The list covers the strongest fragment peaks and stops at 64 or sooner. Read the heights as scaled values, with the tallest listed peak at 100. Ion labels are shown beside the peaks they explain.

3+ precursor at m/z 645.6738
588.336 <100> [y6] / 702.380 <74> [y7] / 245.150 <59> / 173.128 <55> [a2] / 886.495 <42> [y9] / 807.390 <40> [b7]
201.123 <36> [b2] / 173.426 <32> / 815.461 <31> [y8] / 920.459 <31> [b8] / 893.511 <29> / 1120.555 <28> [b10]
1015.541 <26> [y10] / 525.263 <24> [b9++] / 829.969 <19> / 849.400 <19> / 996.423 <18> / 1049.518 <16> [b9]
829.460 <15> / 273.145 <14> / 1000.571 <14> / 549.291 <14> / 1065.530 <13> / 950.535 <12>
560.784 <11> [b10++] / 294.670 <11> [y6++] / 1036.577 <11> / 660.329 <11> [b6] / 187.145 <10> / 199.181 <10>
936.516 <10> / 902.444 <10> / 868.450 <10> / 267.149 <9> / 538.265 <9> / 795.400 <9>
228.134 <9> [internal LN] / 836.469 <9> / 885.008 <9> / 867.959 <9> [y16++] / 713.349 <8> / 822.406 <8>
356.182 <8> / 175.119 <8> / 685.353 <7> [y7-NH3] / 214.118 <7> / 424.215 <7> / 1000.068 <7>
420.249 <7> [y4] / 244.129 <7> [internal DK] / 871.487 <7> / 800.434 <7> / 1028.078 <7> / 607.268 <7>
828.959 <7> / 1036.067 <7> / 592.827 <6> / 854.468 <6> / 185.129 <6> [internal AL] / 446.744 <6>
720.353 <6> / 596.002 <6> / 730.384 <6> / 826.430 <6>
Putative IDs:
#1 TVDKSEFLEALNPASSVK (confidence 99%)
PTMs: none; Theoretical neutral mass: 1933.9997 Da; Mass error: -0.1 ppm; Bond coverage: 9 of 17; Precursor neutral mass: 1934.000 Da

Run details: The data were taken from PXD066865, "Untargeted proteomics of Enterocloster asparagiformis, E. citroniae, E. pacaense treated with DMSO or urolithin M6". The sample: material: cell lysate; treatment: vehicle (DMSO); time: 4 h. Digestion was done with trypsin. Instrument: Orbitrap Fusion.